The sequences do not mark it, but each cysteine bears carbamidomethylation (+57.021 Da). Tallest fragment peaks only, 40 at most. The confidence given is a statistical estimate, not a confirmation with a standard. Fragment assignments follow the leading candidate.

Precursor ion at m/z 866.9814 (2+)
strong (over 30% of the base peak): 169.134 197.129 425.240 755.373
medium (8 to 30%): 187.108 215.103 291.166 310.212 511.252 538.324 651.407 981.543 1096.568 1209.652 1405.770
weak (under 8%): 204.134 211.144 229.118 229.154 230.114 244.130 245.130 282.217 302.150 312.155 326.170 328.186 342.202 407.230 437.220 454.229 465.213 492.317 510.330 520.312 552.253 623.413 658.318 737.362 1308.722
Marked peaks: no assignments
Likeliest peptide: none found
Measured neutral mass: 1731.948 Da

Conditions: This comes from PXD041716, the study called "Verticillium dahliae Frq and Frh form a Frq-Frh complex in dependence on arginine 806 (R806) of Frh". The sample comes from Verticillium dahliae JR2. Experimental condition: strain: JR2; material: mycelium; medium: simulated xylem medium; time: 2 days; extract: GFP pull-down eluate. Proteolysis was carried out with trypsin. The instrument was Q Exactive HF. Note that fragments of known charge are reported as if singly charged.